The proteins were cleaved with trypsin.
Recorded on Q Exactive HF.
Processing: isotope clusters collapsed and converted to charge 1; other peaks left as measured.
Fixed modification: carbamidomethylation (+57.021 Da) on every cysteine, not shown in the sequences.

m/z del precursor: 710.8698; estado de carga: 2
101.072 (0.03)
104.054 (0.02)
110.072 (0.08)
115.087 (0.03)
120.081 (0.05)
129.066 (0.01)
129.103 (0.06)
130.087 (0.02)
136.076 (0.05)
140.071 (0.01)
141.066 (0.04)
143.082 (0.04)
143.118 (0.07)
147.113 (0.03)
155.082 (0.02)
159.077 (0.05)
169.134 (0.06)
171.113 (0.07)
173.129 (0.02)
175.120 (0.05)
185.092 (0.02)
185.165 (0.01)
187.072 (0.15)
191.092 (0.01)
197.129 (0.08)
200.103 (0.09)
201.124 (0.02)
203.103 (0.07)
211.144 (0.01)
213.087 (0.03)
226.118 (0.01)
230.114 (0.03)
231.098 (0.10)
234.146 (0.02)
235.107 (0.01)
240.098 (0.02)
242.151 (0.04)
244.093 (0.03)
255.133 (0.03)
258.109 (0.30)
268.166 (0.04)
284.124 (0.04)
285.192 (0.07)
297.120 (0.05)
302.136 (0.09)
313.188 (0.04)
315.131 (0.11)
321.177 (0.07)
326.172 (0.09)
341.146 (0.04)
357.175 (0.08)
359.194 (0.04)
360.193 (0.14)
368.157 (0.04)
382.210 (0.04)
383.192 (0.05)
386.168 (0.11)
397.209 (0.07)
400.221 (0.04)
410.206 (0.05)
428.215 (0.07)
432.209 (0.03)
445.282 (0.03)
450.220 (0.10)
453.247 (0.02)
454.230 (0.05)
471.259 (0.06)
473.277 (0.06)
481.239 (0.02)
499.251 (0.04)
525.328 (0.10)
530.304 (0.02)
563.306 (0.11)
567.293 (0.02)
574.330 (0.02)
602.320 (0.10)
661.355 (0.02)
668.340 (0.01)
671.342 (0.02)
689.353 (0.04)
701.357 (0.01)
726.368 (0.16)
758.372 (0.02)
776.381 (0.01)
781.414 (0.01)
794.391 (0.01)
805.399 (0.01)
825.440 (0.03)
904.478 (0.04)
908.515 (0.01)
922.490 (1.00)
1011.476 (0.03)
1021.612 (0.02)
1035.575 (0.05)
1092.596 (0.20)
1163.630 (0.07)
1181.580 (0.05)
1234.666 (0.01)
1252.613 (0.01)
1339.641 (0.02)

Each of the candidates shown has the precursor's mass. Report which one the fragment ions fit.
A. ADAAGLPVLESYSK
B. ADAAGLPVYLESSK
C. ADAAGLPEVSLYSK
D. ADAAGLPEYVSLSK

Option B, ADAAGLPVYLESSK.

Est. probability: 0.99
Assigned peaks: 147.113 -> y1, 234.146 -> y2, 321.177 -> y3, 450.220 -> y4, 563.306 -> y5, 726.368 -> y6, 825.440 -> y7, 922.490 -> y8, 1035.575 -> y9, 1092.596 -> y10, 1163.630 -> y11, 1234.666 -> y12, 187.072 -> b2, 258.109 -> b3, 386.168 -> b5, 499.251 -> b6, 129.103 -> y1-H2O, 130.087 -> y1-NH3, 432.209 -> y4-H2O, 904.478 -> y8-H2O, 240.098 -> b3-H2O, 368.157 -> b5-H2O, 481.239 -> b6-H2O, 159.077 -> a2, 230.114 -> a3, 471.259 -> a6, 101.072 -> AG-CO internal, 115.087 -> AA-CO internal, 129.066 -> AG internal, 143.082 -> AA internal, 143.118 -> GL-CO internal, 169.134 -> PV-CO internal, 171.113 -> GL internal, 197.129 -> PV internal, 200.103 -> AAG internal, 211.144 -> LP internal, 242.151 -> AGL internal, 268.166 -> GLP internal, 313.188 -> AAGL internal, 315.131 -> DAAG internal, 360.193 -> PVY internal, 473.277 -> LPVY internal, 602.320 -> PVYLE internal, 689.353 -> PVYLES internal, 136.076 -> imm Y